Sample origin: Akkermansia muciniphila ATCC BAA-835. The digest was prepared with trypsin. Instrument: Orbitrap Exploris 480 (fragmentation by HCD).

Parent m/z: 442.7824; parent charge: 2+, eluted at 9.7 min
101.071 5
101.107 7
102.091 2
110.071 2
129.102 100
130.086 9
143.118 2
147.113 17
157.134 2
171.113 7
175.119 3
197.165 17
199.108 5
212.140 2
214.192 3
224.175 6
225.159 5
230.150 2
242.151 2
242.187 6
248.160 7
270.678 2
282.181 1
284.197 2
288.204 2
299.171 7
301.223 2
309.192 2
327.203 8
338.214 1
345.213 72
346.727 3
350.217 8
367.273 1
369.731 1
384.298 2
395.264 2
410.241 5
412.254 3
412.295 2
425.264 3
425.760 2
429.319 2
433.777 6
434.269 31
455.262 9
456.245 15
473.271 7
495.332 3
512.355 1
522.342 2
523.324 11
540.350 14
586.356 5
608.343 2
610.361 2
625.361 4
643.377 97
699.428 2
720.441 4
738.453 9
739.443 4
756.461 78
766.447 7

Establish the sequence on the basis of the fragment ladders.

The neutral mass calculated from the precursor m/z 442.7824 and charge 2+ is 883.550 Da.

y-ion ladder, read starting at the C-terminus, from H2O plus a proton (19.018):
y1 147.113: +128.095 = K
y2 248.160: +101.047 = T
y3 345.213: +97.053 = P
y4 473.271: +128.058 = Q
y5 586.356: +113.085 = L/I
y6 643.377: +57.021 = G
y7 756.461: +113.084 = L/I
Subtracting the last y ion from MH+: 128.10 = K

b series | from N-terminus | start H+ (1.007):
b2 242.187: +241.180 = a gap (could be K + L/I, in either order)
b4 412.295: +170.108 = a gap (could be A + V, or G + L/I, in either order)
b5 540.350: +128.055 = Q
b7 738.453: +198.103 = a gap (could be P + T, in either order)
Mass difference, last b ion to MH+ minus H2O: 128.09 = K

With a calculated mass of 883.549 Da, KLGIQPTK is the matched peptide. The masses do not tell L from I, so that choice is not read from the ladders.

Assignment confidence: firm, 99%
Peak annotations: 147.113 -> y1, 248.160 -> y2, 345.213 -> y3, 473.271 -> y4, 586.356 -> y5, 643.377 -> y6, 756.461 -> y7, 242.187 -> b2, 412.295 -> b4, 540.350 -> b5, 270.678 -> b5++, 738.453 -> b7, 369.731 -> b7++, 129.102 -> y1-H2O, 130.086 -> y1-NH3, 230.150 -> y2-H2O, 327.203 -> y3-H2O, 455.262 -> y4-H2O, 456.245 -> y4-NH3, 625.361 -> y6-H2O, 224.175 -> b2-H2O, 225.159 -> b2-NH3, 282.181 -> b3-NH3, 395.264 -> b4-NH3, 522.342 -> b5-H2O, 523.324 -> b5-NH3, 720.441 -> b7-H2O, 101.107 -> a1, 214.192 -> a2, 384.298 -> a4, 512.355 -> a5, 433.777 -> precursor-H2O++, 434.269 -> precursor-NH3++, 143.118 -> internal LG-CO, 171.113 -> internal LG, 199.108 -> internal PT, 242.151 -> internal IQ, 284.197 -> internal LGI, 299.171 -> internal GIQ, 412.254 -> internal LGIQ, 101.071 -> immonium Q